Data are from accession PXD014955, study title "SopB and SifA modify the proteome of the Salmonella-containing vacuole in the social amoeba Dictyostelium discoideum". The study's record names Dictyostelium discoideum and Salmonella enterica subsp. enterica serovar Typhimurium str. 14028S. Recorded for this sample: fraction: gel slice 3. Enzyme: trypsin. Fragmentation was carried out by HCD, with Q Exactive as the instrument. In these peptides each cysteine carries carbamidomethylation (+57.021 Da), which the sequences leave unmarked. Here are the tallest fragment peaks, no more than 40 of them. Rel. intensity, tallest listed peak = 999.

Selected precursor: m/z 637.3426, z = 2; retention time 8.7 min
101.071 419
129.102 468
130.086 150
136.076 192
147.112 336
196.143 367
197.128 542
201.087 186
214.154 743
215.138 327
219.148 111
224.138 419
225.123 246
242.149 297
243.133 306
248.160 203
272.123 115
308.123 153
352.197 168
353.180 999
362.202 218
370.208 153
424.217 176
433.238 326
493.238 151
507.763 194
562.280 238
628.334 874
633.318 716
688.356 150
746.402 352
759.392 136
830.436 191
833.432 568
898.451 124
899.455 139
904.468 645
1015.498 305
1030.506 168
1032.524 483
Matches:
- QLQASLAEANTK | 99%
Chemical formula: C53H92N16O20 | Theoretical neutral mass: 1272.6674 Da | Error: +2.6 ppm | Share of listed intensity explained: 77% | Backbone bonds with an ion: 10 of 11 | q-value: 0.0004 | From protein: Zipper-like domain-containing protein (zipA, Q54L07) | Organism: Dictyostelium discoideum | Measured neutral mass: 1272.671 Da | Stretches of unproven order: Q1-L2
Peak labels: 101.071: a(1), 129.102: y(1)-18, 130.086: y(1)-17, 147.112: y(1), 201.087: int AE, 214.154: a(2), 224.138: b(2)-18, 225.123: b(2)-17, 242.149: b(2), 248.160: y(2), 272.123: int AEA, 352.197: b(3)-18, 353.180: b(3)-17, 362.202: y(3), 370.208: b(3), 424.217: b(4)-17, 433.238: y(4), 507.763: y(10)-18^2+, 562.280: y(5), 628.334: precursor-18^2+, 633.318: y(6), 746.402: y(7), 833.432: y(8), 904.468: y(9), 1015.498: y(10)-17, 1032.524: y(10)
Probably mixed in: LEAEAAAAAQAEK, 2+, precursor 636.82. Ions: 243.133: b(2), 688.356: y(7), 759.392: y(8), 830.436: y(9), 1030.506: y(11)